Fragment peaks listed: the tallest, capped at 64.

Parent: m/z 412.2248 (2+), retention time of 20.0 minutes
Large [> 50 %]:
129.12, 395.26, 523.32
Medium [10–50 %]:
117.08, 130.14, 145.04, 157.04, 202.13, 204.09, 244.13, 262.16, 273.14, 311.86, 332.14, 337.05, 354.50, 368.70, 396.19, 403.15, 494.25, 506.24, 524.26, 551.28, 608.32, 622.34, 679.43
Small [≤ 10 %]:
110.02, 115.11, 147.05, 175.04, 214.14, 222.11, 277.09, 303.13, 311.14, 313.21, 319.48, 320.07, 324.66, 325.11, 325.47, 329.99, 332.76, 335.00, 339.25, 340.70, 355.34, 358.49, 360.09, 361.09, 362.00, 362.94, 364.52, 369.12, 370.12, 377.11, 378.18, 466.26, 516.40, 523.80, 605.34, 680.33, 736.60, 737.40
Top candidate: SGGVGYRK
Confidence: high
Modified residues: none | Molecular formula: C35H58N12O11 | Bonds covered: 7 of 7 | From protein: Chlorophyll a-b binding protein CP29 (Lhcb4, Q93WD2) | Protein positions: 39-46 | Taxon: Chlamydomonas reinhardtii
Annotation: 147.05 y_1+, 303.13 y_2+, 466.26 y_3+, 523.32 y_4+, 262.16 y_4++, 622.34 y_5+, 311.86 y_5++, 679.43 y_6+, 368.70 y_7++, 145.04 b_2+, 202.13 b_3+, 129.12 y_1-H2O+, 605.34 y_5-NH3+, 117.08 a_2+, 273.14 a_4+, 403.15 prec-H2O++, 680.33 y_6+ isotope

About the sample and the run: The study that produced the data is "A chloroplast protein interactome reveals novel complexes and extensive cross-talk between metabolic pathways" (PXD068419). The specimen is from Chlamydomonas reinhardtii. Conditions of this sample: material: cells; genotype: expressing Venus-3xFLAG-tagged chloroplast protein; treatment: anti-FLAG affinity purification; medium: TP medium, air bubbling, 150 umol photons m-2 s-1 light; extract: FLAG pull-down eluate, in-gel tryptic digest. Digest: trypsin. Note that the instrument was Orbitrap Fusion Lumos. The fragment scans are low resolution (about ±0.5 m/z).